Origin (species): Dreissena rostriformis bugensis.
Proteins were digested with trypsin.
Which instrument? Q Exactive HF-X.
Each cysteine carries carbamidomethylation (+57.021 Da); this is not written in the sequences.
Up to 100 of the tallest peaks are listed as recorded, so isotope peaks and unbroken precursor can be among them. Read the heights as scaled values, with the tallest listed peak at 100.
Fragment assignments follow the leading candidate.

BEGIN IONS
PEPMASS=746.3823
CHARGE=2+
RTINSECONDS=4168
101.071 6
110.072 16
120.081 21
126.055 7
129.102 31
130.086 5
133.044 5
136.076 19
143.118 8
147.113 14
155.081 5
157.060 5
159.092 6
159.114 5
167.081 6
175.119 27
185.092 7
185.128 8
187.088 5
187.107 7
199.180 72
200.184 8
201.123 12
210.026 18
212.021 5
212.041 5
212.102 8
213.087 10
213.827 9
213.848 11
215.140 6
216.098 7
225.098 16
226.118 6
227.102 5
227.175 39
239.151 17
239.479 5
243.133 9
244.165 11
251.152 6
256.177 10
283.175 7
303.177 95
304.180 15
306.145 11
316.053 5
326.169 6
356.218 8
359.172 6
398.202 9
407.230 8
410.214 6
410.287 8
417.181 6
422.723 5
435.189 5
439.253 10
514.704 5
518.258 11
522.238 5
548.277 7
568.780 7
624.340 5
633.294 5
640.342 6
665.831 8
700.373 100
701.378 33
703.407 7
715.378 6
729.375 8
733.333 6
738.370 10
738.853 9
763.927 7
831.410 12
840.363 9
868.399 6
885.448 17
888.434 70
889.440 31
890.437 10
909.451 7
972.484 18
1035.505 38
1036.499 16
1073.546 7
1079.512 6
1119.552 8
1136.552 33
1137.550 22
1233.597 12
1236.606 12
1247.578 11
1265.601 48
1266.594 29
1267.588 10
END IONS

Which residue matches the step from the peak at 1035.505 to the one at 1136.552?
The residue mass of threonine (T) is 101.048, which matches the gap of 101.047.

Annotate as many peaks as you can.
101.071 is Imm-Q, 120.081 is Imm-F, 155.081 is internal PG, 175.119 is y1, 199.180 is a2, 200.184 is a2 isotope, 215.140 is internal IE-CO, 227.175 is b2, 243.133 is internal IE, 283.175 is internal PGK, 303.177 is y2, 304.180 is y2 isotope, 306.145 is internal TFG, 356.218 is b3, 398.202 is internal PGKD, 435.189 is internal ETFG, 439.253 is b4-H2O, 518.258 is y9++, 568.780 is y10++, 700.373 is y6, 701.378 is y6 isotope, 831.410 is y7, 888.434 is y8, 889.440 is y8 isotope, 890.437 is y8 2nd isotope, 1035.505 is y9, 1136.552 is y10, 1137.550 is y10 isotope, 1247.578 is y11-H2O, 1265.601 is y11, 1266.594 is y11 isotope, 1267.588 is y11 2nd isotope

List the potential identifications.
IIETFGMPGKDQR
Estimated confidence: 99%